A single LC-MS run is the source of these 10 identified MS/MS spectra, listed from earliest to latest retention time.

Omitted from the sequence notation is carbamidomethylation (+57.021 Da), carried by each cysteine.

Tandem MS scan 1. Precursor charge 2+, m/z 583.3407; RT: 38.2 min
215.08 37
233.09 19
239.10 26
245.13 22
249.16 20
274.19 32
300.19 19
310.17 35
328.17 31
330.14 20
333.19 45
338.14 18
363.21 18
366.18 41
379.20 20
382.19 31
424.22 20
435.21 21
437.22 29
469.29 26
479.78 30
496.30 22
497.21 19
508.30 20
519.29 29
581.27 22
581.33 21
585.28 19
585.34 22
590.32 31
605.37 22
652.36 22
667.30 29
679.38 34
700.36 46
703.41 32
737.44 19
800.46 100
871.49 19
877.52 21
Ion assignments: {"y2": 333.19, "y8++": 469.29, "b3": 366.18, "b4": 437.22}
Leading candidate: VEHALIGIWK
Probability correct: 90%
Calculated mass: 1164.6655 Da; Precursor error: +1.1 ppm

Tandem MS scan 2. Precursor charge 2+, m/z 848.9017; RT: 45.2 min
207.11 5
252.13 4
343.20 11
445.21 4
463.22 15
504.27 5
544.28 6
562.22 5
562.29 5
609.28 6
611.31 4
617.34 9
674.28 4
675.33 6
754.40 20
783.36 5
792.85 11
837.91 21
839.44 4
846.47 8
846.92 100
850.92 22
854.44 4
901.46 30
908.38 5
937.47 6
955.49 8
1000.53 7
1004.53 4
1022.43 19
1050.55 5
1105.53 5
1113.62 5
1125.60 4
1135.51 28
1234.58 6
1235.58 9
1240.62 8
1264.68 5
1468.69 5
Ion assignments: {"y4": 504.27, "y8": 908.38, "y9": 1022.43, "y10": 1135.51, "y11": 1234.58, "y13": 1468.69, "b4": 463.22, "b5": 562.29, "y11-NH3++": 609.28, "b4-H2O": 445.21, "b5-H2O": 544.28, "y11 13C": 1235.58}
Leading candidate: VESFVLNDSSDEIDK
Probability correct: 90%
Calculated mass: 1695.7839 Da; Precursor error: +2.9 ppm

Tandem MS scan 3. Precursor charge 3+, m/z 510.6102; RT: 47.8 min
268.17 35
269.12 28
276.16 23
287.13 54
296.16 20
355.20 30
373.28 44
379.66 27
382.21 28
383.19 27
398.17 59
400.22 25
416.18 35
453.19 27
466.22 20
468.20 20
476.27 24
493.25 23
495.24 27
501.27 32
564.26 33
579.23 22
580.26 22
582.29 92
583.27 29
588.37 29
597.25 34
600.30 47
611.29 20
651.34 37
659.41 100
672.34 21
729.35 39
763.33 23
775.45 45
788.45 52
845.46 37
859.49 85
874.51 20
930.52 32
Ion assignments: {"y3": 373.28, "y5": 588.37, "y6": 659.41, "y7": 788.45, "y8": 859.49, "y9": 930.52, "b6": 600.30, "b3-H2O": 296.16, "b4-H2O": 383.19, "b6-H2O": 582.29, "b6-NH3": 583.27, "int. ASQ-H2O": 269.12, "int. ASQ": 287.13, "int. LASQ": 400.22, "int. EANT": 416.18}
Leading candidate: ELASQAAAEANTLLK
Probability correct: 90%
Calculated mass: 1528.8097 Da; Precursor error: -0.6 ppm

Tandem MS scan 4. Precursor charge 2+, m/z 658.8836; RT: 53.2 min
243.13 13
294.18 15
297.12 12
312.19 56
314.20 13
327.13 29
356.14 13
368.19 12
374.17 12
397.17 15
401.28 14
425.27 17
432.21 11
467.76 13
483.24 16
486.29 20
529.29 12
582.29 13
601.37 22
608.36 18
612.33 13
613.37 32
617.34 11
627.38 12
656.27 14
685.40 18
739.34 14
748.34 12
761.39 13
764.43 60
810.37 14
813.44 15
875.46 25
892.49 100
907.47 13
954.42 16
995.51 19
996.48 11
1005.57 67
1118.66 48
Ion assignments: {"y3": 401.28, "y5": 601.37, "y6": 764.43, "y7": 892.49, "y8": 1005.57, "y9": 1118.66, "y10++": 608.36, "b3": 312.19, "b4": 425.27, "y7-NH3": 875.46, "b3-H2O": 294.18, "int. EI": 243.13}
Leading candidate: TPLLQYAEIIR
Probability correct: 99%
Calculated mass: 1315.7500 Da; Precursor error: +2.0 ppm

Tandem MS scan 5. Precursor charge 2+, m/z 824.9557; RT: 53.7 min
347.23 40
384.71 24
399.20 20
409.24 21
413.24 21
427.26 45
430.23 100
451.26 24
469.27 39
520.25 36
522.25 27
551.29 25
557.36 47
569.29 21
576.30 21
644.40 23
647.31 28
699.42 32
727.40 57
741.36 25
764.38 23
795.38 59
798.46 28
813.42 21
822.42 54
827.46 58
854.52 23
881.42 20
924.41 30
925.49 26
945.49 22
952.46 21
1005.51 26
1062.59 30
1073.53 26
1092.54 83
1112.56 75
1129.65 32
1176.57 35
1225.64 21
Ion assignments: {"y3": 347.23, "y5": 557.36, "y6": 644.40, "y8": 854.52, "y10": 1129.65, "b4": 520.25, "b6": 795.38, "b8": 1005.51, "b9": 1092.54}
Leading candidate: TRFDQFPLSPLSLK
Probability correct: 90%
Calculated mass: 1647.8984 Da; Precursor error: -1.0 ppm

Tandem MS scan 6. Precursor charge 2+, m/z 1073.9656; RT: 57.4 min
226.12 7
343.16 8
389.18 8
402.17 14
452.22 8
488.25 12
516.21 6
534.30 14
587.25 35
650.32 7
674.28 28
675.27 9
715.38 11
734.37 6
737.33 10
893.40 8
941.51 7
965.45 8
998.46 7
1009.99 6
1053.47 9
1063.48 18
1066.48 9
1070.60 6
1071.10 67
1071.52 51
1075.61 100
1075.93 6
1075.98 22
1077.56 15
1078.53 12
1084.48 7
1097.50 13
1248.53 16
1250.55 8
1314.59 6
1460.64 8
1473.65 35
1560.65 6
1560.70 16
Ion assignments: {"y4": 534.30, "y8": 1084.48, "y11": 1473.65, "y11++": 737.33, "y12": 1560.70, "b5": 516.21, "b6": 587.25, "b7": 674.28, "y8-H2O": 1066.48}
Leading candidate: (ac)-VMGGEASM(ox)ELDQCFQKMK
Probability correct: 85%
Calculated mass: 2145.9203 Da; Precursor error: -1.7 ppm

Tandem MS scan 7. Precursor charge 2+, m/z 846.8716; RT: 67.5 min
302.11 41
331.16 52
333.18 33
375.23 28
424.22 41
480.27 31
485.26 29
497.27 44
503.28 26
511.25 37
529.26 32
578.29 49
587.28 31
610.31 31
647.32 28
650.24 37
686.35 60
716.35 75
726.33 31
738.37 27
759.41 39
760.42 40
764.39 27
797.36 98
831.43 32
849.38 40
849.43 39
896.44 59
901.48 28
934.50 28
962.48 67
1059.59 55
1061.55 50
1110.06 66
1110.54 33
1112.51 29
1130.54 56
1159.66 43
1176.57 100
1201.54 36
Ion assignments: {"y6": 726.33, "y7": 797.36, "y8": 896.44, "y10": 1130.54, "b6": 650.24, "y10-H2O": 1112.51}
Leading candidate: DDAFNSFVADFDTTK
Probability correct: 90%
Calculated mass: 1691.7315 Da; Precursor error: -1.7 ppm

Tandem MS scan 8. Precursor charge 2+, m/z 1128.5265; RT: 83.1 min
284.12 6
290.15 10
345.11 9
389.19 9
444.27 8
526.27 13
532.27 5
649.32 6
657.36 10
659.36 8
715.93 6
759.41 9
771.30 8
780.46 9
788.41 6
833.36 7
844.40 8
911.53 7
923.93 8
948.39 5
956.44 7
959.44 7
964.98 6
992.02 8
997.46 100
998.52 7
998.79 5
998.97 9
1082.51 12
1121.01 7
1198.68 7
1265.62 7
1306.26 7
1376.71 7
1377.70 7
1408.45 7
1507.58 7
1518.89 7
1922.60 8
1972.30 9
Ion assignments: {"y2": 290.15, "y4": 532.27, "y6": 759.41, "y10": 1265.62, "y17++": 997.46}
Leading candidate: YVPSDSNDIFDIMNLLEDR
Probability correct: 90%
Calculated mass: 2255.0416 Da; Precursor error: -1.4 ppm

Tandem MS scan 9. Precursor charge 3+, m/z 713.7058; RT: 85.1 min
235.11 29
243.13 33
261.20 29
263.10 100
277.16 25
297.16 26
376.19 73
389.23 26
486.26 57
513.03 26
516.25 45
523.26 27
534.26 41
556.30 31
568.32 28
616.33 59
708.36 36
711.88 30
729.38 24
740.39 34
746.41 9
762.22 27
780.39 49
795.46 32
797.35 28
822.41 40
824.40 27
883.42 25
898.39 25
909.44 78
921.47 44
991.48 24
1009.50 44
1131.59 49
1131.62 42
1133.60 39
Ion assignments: {"y6": 708.36, "y7": 822.41, "y8": 921.47, "y10": 1131.62, "b2": 263.10, "b3": 376.19, "b4": 523.26, "b7": 780.39, "b8": 909.44, "a2": 235.11}
Leading candidate: DFLFGSLEVPLVNMETSLK
Probability correct: 99%
Calculated mass: 2138.0969 Da; Precursor error: -0.6 ppm

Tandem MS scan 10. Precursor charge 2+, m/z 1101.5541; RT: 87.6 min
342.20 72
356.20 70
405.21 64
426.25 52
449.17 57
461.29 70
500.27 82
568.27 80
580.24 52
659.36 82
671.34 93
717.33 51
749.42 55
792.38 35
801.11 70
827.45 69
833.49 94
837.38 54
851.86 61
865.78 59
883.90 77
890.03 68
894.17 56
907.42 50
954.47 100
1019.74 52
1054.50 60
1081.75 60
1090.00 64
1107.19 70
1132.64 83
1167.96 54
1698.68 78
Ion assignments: {"y7": 833.49, "y10": 1132.64, "b3": 342.20, "b7": 792.38, "b8": 907.42}
Leading candidate: LEVYTADDYADILEFLVGR
Probability correct: 90%
Calculated mass: 2201.0892 Da; Precursor error: +2.0 ppm

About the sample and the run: Sampled organism(s): Arabidopsis thaliana. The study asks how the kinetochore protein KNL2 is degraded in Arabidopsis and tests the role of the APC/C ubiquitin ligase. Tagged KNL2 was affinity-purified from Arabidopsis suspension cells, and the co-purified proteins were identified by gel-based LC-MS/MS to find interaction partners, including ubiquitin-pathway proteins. Sample conditions: extract: IgG bead affinity purification, in-gel tryptic digest. Protein digestion was performed with trypsin. The instrument was maXis.